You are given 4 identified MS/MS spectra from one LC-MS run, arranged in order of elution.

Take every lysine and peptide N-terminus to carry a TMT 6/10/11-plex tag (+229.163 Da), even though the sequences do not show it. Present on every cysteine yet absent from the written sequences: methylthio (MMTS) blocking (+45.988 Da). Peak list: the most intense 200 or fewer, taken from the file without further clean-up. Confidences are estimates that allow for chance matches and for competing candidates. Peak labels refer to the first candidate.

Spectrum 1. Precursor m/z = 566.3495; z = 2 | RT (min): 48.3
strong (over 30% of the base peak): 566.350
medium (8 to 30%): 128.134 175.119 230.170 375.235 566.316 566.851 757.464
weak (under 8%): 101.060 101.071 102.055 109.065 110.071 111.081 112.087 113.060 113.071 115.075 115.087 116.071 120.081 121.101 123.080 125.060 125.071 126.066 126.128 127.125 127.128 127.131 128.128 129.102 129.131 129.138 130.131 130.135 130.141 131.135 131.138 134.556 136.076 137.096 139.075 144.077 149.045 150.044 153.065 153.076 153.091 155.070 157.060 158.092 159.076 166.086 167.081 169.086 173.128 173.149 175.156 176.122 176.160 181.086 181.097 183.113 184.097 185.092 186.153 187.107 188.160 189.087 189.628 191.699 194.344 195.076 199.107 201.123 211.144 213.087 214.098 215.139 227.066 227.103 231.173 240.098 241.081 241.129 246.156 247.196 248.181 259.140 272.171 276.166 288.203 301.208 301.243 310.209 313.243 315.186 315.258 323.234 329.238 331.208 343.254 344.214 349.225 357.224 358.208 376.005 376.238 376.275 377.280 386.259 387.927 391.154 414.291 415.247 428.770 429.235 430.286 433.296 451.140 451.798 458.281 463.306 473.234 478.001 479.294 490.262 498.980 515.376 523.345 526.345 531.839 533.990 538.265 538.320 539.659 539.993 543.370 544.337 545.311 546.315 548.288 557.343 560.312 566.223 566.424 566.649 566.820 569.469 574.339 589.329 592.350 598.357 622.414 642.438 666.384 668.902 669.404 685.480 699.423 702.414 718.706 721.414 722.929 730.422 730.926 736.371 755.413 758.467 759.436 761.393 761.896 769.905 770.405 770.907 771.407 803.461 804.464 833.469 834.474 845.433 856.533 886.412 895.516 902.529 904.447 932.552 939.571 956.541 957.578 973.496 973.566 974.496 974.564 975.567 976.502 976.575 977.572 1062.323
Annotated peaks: 175.119 -> y(1); 276.166 -> y(2); 375.235 -> y(3); 490.262 -> y(4); 589.329 -> y(5); 702.414 -> y(6); 803.461 -> y(7); 329.238 -> b(1); 430.286 -> b(2); 543.370 -> b(3); 642.438 -> b(4); 757.464 -> b(5); 856.533 -> b(6); 957.578 -> b(7); 158.092 -> y(1)-NH3; 259.140 -> y(2)-NH3; 357.224 -> y(3)-H2O; 358.208 -> y(3)-NH3; 473.234 -> y(4)-NH3; 939.571 -> b(7)-H2O; 301.243 -> a(1); 515.376 -> a(3); 557.343 -> precursor-H2O^2; 566.350 -> precursor^2; 173.128 -> int VT-CO; 183.113 -> int VT-H2O; 201.123 -> int VT; 215.139 -> int TL; 429.235 -> int TLVD; 112.087 -> immonium R-NH3; 230.170 -> whole tag; 126.128 -> reporter; 127.125 -> reporter; 127.128 -> reporter; 127.131 -> reporter; 128.128 -> reporter; 128.134 -> reporter; 129.131 -> reporter; 129.138 -> reporter; 130.131 -> reporter; 130.135 -> reporter; 130.141 -> reporter; 131.135 -> reporter; 131.138 -> reporter; 176.122 -> y(1) isotope; 231.173 -> whole tag isotope; 376.238 -> y(3) isotope; 758.467 -> b(5) isotope; 804.464 -> y(7) isotope
Top candidate: VTLVDVTR (confidence 99%)
Calculated mass: 1130.6862 Da

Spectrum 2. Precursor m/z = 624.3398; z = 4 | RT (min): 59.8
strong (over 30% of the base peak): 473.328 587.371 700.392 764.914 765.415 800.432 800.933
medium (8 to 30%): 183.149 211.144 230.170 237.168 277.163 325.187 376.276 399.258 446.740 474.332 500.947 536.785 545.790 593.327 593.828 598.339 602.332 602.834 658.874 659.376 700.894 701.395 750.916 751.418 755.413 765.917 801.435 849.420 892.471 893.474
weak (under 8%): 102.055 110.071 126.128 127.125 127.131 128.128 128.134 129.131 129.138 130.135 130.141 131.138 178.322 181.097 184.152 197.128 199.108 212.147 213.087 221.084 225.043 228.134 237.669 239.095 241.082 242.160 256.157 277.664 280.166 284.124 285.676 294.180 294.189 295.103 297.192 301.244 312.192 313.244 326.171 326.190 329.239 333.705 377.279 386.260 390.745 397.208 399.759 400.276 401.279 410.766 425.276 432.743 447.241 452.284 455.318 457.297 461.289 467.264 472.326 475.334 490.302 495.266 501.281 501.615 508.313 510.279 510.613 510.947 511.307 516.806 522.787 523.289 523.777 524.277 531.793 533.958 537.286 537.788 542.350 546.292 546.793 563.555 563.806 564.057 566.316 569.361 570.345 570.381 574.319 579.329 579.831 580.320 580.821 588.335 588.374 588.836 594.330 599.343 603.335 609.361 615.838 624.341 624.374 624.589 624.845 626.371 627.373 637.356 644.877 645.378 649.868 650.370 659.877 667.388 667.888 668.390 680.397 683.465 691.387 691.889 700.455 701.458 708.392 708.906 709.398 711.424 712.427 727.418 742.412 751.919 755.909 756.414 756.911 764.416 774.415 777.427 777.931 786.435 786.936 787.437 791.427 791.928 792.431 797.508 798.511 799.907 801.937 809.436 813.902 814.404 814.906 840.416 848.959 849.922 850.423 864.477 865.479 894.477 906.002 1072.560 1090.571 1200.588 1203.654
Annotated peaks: 376.276 -> y(1); 473.328 -> y(2); 237.168 -> y(2)^2; 587.371 -> y(3); 294.189 -> y(3)^2; 700.455 -> y(4); 797.508 -> y(5); 399.258 -> y(5)^2; 329.239 -> b(1); 400.276 -> b(2); 626.371 -> b(4); 755.413 -> b(5); 892.471 -> b(6); 446.740 -> b(6)^2; 495.266 -> b(7)^2; 1090.571 -> b(8); 545.790 -> b(8)^2; 1203.654 -> b(9); 602.332 -> b(9)^2; 658.874 -> b(10)^2; 813.902 -> b(12)^2; 849.420 -> b(13)^2; 455.318 -> y(2)-H2O; 569.361 -> y(3)-H2O; 570.345 -> y(3)-NH3; 285.676 -> y(3)-NH3^2; 390.745 -> y(5)-NH3^2; 1072.560 -> b(8)-H2O; 536.785 -> b(8)-H2O^2; 593.327 -> b(9)-H2O^2; 649.868 -> b(10)-H2O^2; 700.392 -> b(11)-H3PO4^2; 764.914 -> b(12)-H3PO4^2; 800.432 -> b(13)-H3PO4^2; 840.416 -> b(13)-H2O^2; 848.959 -> b(14)-H3PO4^2; 301.244 -> a(1); 727.418 -> a(5); 864.477 -> a(6); 624.341 -> precursor^4; 181.097 -> int PT-H2O; 183.149 -> int PL-CO; 199.108 -> int PT; 211.144 -> int PL; 228.134 -> int LN; 294.180 -> int PTL-H2O; 295.103 -> int LT[+79.9663]; 312.192 -> int PTL; 325.187 -> int PLN; 425.276 -> int PTLL; 102.055 -> immonium E; 110.071 -> immonium H; 230.170 -> whole tag; 126.128 -> reporter; 127.125 -> reporter; 127.131 -> reporter; 128.128 -> reporter; 128.134 -> reporter; 129.131 -> reporter; 129.138 -> reporter; 130.135 -> reporter; 130.141 -> reporter; 131.138 -> reporter; 184.152 -> int PL-CO isotope; 212.147 -> int PL isotope; 237.669 -> y(2)^2 isotope; 326.190 -> int PLN isotope; 377.279 -> y(1) isotope; 399.759 -> y(5)^2 isotope; 401.279 -> b(2) isotope; 447.241 -> b(6)^2 isotope; 474.332 -> y(2) isotope; 475.334 -> y(2) 2nd isotope; 537.286 -> b(8)-H2O^2 isotope; 537.788 -> b(8)-H2O^2 2nd isotope; 546.292 -> b(8)^2 isotope; 546.793 -> b(8)^2 2nd isotope; 588.374 -> y(3) isotope; 593.828 -> b(9)-H2O^2 isotope; 594.330 -> b(9)-H2O^2 2nd isotope; 602.834 -> b(9)^2 isotope; 603.335 -> b(9)^2 2nd isotope; 624.589 -> precursor^4 isotope; 627.373 -> b(4) isotope; 650.370 -> b(10)-H2O^2 isotope; 659.376 -> b(10)^2 isotope; 659.877 -> b(10)^2 2nd isotope; 700.894 -> b(11)-H3PO4^2 isotope; 701.395 -> b(11)-H3PO4^2 2nd isotope; 701.458 -> y(4) isotope; 756.414 -> b(5) isotope; 765.415 -> b(12)-H3PO4^2 isotope; 765.917 -> b(12)-H3PO4^2 2nd isotope; 798.511 -> y(5) isotope; 800.933 -> b(13)-H3PO4^2 isotope; 801.435 -> b(13)-H3PO4^2 2nd isotope; 801.937 -> b(13)-H3PO4^2 3rd isotope; 814.404 -> b(12)^2 isotope; 814.906 -> b(12)^2 2nd isotope; 849.922 -> b(13)^2 isotope; 850.423 -> b(13)^2 2nd isotope; 865.479 -> a(6) isotope; 893.474 -> b(6) isotope; 894.477 -> b(6) 2nd isotope
Top candidate: VAPEEHPTLLT[+79.9663]EAPLNPK (confidence 99%)
Calculated mass: 2493.3286 Da

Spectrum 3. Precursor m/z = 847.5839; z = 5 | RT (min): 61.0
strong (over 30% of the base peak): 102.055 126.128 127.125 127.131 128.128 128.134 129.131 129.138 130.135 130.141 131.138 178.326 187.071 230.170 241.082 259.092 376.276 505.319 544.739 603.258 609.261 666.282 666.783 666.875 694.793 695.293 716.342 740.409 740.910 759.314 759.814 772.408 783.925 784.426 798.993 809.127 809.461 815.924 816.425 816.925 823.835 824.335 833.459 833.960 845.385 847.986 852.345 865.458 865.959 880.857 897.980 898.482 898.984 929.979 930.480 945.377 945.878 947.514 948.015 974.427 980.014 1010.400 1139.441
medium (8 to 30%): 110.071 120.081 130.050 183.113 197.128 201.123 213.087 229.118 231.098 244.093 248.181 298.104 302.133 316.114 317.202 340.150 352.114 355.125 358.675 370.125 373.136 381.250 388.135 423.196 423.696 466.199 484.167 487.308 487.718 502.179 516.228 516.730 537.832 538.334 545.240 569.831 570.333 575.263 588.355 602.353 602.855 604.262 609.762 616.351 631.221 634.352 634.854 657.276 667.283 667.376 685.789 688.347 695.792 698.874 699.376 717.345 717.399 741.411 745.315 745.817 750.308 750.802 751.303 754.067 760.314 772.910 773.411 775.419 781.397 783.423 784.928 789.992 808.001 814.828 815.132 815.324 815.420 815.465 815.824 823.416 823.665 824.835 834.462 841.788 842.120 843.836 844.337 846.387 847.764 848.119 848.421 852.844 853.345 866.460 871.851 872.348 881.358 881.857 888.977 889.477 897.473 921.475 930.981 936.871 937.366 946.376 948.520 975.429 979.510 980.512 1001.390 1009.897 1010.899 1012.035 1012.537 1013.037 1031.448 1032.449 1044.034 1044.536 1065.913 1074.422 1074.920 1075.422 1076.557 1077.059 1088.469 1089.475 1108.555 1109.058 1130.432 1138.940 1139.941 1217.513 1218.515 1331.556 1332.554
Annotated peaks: 376.276 -> y(1); 505.319 -> y(2); 781.397 -> y(4); 569.831 -> y(5)^2; 634.352 -> y(6)^2; 698.874 -> y(7)^2; 772.408 -> y(8)^2; 815.924 -> y(9)^2; 865.458 -> y(10)^2; 929.979 -> y(11)^2; 979.510 -> y(12)^2; 1044.034 -> y(13)^2; 1108.555 -> y(14)^2; 317.202 -> b(1); 466.199 -> b(2); 603.258 -> b(3); 302.133 -> b(3)^2; 716.342 -> b(4); 358.675 -> b(4)^2; 845.385 -> b(5); 423.196 -> b(5)^2; 974.427 -> b(6); 487.718 -> b(6)^2; 1031.448 -> b(7); 516.228 -> b(7)^2; 1088.469 -> b(8); 544.739 -> b(8)^2; 1217.513 -> b(9); 609.261 -> b(9)^2; 1331.556 -> b(10); 666.282 -> b(10)^2; 694.793 -> b(11)^2; 759.314 -> b(12)^2; 823.835 -> b(13)^2; 852.345 -> b(14)^2; 880.857 -> b(15)^2; 945.377 -> b(16)^2; 1009.897 -> b(17)^2; 1074.422 -> b(18)^2; 1138.940 -> b(19)^2; 487.308 -> y(2)-H2O; 588.355 -> y(3)-CH4SO; 717.399 -> y(4)-CH4SO; 537.832 -> y(5)-CH4SO^2; 602.353 -> y(6)-CH4SO^2; 666.875 -> y(7)-CH4SO^2; 740.409 -> y(8)-CH4SO^2; 783.925 -> y(9)-CH4SO^2; 833.459 -> y(10)-CH4SO^2; 897.980 -> y(11)-CH4SO^2; 947.514 -> y(12)-CH4SO^2; 1012.035 -> y(13)-CH4SO^2; 1076.557 -> y(14)-CH4SO^2; 657.276 -> b(10)-H2O^2; 685.789 -> b(11)-H2O^2; 750.308 -> b(12)-H2O^2; 750.802 -> b(12)-NH3^2; 814.828 -> b(13)-H2O^2; 815.324 -> b(13)-NH3^2; 843.836 -> b(14)-NH3^2; 871.851 -> b(15)-H2O^2; 872.348 -> b(15)-NH3^2; 936.871 -> b(16)-NH3^2; 1001.390 -> b(17)-NH3^2; 1065.913 -> b(18)-NH3^2; 1130.432 -> b(19)-NH3^2; 575.263 -> a(3); 688.347 -> a(4); 187.071 -> int EG; 201.123 -> int EV-CO; 229.118 -> int EV; 231.098 -> int EE-CO; 241.082 -> int EE-H2O; 244.093 -> int EN; 259.092 -> int EE; 298.104 -> int EEG-H2O; 316.114 -> int EEG; 370.125 -> int EEE-H2O; 373.136 -> int EEGG; 388.135 -> int EEE; 616.351 -> int EEK; 102.055 -> immonium E; 110.071 -> immonium H; 120.081 -> immonium F; 230.170 -> whole tag; 126.128 -> reporter; 127.125 -> reporter; 127.131 -> reporter; 128.128 -> reporter; 128.134 -> reporter; 129.131 -> reporter; 129.138 -> reporter; 130.135 -> reporter; 130.141 -> reporter; 131.138 -> reporter; 423.696 -> b(5)^2 isotope; 516.730 -> b(7)^2 isotope; 538.334 -> y(5)-CH4SO^2 isotope; 545.240 -> b(8)^2 isotope; 570.333 -> y(5)^2 isotope; 602.855 -> y(6)-CH4SO^2 isotope; 604.262 -> b(3) isotope; 609.762 -> b(9)^2 isotope; 634.854 -> y(6)^2 isotope; 666.783 -> b(10)^2 isotope; 667.283 -> b(10)^2 2nd isotope; 667.376 -> y(7)-CH4SO^2 isotope; 695.293 -> b(11)^2 isotope; 695.792 -> b(11)^2 2nd isotope; 699.376 -> y(7)^2 isotope; 717.345 -> b(4) isotope; 740.910 -> y(8)-CH4SO^2 isotope; 741.411 -> y(8)-CH4SO^2 2nd isotope; 751.303 -> b(12)-NH3^2 isotope; 759.814 -> b(12)^2 isotope; 760.314 -> b(12)^2 2nd isotope; 772.910 -> y(8)^2 isotope; 773.411 -> y(8)^2 2nd isotope; 784.426 -> y(9)-CH4SO^2 isotope; 784.928 -> y(9)-CH4SO^2 2nd isotope; 815.824 -> b(13)-NH3^2 isotope; 816.425 -> y(9)^2 isotope; 816.925 -> y(9)^2 2nd isotope; 824.335 -> b(13)^2 isotope; 824.835 -> b(13)^2 2nd isotope; 833.960 -> y(10)-CH4SO^2 isotope; 834.462 -> y(10)-CH4SO^2 2nd isotope; 844.337 -> b(14)-NH3^2 isotope; 846.387 -> b(5) isotope; 852.844 -> b(14)^2 isotope; 853.345 -> b(14)^2 2nd isotope; 865.959 -> y(10)^2 isotope; 866.460 -> y(10)^2 2nd isotope; 881.358 -> b(15)^2 isotope; 881.857 -> b(15)^2 2nd isotope; 898.482 -> y(11)-CH4SO^2 isotope; 898.984 -> y(11)-CH4SO^2 2nd isotope; 930.480 -> y(11)^2 isotope; 930.981 -> y(11)^2 2nd isotope; 937.366 -> b(16)-NH3^2 isotope; 945.878 -> b(16)^2 isotope; 946.376 -> b(16)^2 2nd isotope; 948.015 -> y(12)-CH4SO^2 isotope; 948.520 -> y(12)-CH4SO^2 2nd isotope; 975.429 -> b(6) isotope; 980.014 -> y(12)^2 isotope; 980.512 -> y(12)^2 2nd isotope; 1010.400 -> b(17)^2 isotope; 1010.899 -> b(17)^2 2nd isotope; 1012.537 -> y(13)-CH4SO^2 isotope; 1013.037 -> y(13)-CH4SO^2 2nd isotope; 1032.449 -> b(7) isotope; 1044.536 -> y(13)^2 isotope; 1074.920 -> b(18)^2 isotope; 1075.422 -> b(18)^2 2nd isotope; 1077.059 -> y(14)-CH4SO^2 isotope; 1089.475 -> b(8) isotope; 1109.058 -> y(14)^2 isotope; 1139.441 -> b(19)^2 isotope; 1139.941 -> b(19)^2 2nd isotope; 1218.515 -> b(9) isotope; 1332.554 -> b(10) isotope
Top candidate: SCHLEEGGENGEEGGEEEEVEVSFEEKEM[+15.9949]EK (confidence 99%)
Calculated mass: 4232.8804 Da

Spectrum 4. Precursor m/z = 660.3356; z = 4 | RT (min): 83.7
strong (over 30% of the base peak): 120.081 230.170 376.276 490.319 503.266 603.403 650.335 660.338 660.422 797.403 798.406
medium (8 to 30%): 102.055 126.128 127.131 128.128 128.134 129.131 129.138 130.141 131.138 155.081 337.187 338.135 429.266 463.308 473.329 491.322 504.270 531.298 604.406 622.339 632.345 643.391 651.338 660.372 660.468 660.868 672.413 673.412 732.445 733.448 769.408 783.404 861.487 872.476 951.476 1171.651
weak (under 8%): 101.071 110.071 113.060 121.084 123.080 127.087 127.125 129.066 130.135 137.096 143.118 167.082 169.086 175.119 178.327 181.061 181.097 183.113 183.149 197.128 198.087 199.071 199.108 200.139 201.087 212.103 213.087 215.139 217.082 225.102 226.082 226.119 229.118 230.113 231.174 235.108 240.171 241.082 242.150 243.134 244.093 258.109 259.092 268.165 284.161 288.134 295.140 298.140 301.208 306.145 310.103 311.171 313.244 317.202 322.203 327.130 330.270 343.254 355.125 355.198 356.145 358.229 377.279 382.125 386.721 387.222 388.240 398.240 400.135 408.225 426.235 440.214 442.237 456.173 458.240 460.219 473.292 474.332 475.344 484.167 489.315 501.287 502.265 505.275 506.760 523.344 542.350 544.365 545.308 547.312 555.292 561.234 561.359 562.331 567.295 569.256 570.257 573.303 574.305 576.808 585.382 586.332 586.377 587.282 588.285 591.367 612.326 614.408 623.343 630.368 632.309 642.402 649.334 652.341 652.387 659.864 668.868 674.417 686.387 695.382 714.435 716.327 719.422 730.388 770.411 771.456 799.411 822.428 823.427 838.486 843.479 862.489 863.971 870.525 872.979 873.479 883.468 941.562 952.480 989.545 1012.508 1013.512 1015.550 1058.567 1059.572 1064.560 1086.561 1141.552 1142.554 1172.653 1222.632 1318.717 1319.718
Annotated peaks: 376.276 -> y(1); 490.319 -> y(2); 603.403 -> y(3); 732.445 -> y(4); 861.487 -> y(5); 989.545 -> y(6); 317.202 -> b(1); 388.240 -> b(2); 503.266 -> b(3); 650.335 -> b(4); 797.403 -> b(5); 951.476 -> b(7); 1064.560 -> b(8); 1222.632 -> b(10); 473.292 -> y(2)-NH3; 586.377 -> y(3)-NH3; 714.435 -> y(4)-H2O; 843.479 -> y(5)-H2O; 1058.567 -> y(7)-H3PO4; 1171.651 -> y(8)-H3PO4; 586.332 -> y(8)-H3PO4^2; 1318.717 -> y(9)-H3PO4; 695.382 -> y(10)-H3PO4^2; 872.476 -> y(14)-H3PO4^2; 622.339 -> a(4); 769.408 -> a(5); 660.338 -> precursor^4; 127.087 -> int PG-CO; 155.081 -> int PG; 215.139 -> int EI-CO; 230.113 -> int QE-CO; 241.082 -> int EE-H2O; 243.134 -> int EI; 258.109 -> int QE; 259.092 -> int EE; 268.165 -> int PGL; 288.134 -> int SAF-H2O; 306.145 -> int SAF; 355.198 -> int PGLS; 426.235 -> int PGLSA; 573.303 -> int PGLSAF; 101.071 -> immonium Q; 102.055 -> immonium E; 120.081 -> immonium F; 230.170 -> whole tag; 126.128 -> reporter; 127.125 -> reporter; 127.131 -> reporter; 128.128 -> reporter; 128.134 -> reporter; 129.131 -> reporter; 129.138 -> reporter; 130.135 -> reporter; 130.141 -> reporter; 131.138 -> reporter; 121.084 -> immonium F isotope; 231.174 -> whole tag isotope; 377.279 -> y(1) isotope; 491.322 -> y(2) isotope; 504.270 -> b(3) isotope; 505.275 -> b(3) 2nd isotope; 574.305 -> int PGLSAF isotope; 604.406 -> y(3) isotope; 623.343 -> a(4) isotope; 651.338 -> b(4) isotope; 652.341 -> b(4) 2nd isotope; 733.448 -> y(4) isotope; 770.411 -> a(5) isotope; 798.406 -> b(5) isotope; 799.411 -> b(5) 2nd isotope; 862.489 -> y(5) isotope; 872.979 -> y(14)-H3PO4^2 isotope; 873.479 -> y(14)-H3PO4^2 2nd isotope; 952.480 -> b(7) isotope; 1059.572 -> y(7)-H3PO4 isotope; 1172.653 -> y(8)-H3PO4 isotope; 1319.718 -> y(9)-H3PO4 isotope
Top candidate: SADFFPGLSAFLS[+79.9663]QEEINK (confidence 90%) / SADFFPGLS[+79.9663]AFLSQEEINK (confidence 5%)
The peaks do not settle the modification site.
Calculated mass: 2637.3133 Da

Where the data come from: Organism of origin: Mus musculus. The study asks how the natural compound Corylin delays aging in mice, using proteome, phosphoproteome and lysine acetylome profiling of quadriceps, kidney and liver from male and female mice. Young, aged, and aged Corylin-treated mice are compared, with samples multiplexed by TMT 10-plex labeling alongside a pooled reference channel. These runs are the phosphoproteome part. Sample conditions: strain: C57BL/6J; material: quadriceps muscle; extract: TiO2 phosphopeptide enrichment (acetyl-lysine flow-through); sex: male; mixed groups: young, aged, aged + Corylin, pooled reference. Protease: trypsin. Analysis was carried out on Orbitrap Fusion Lumos.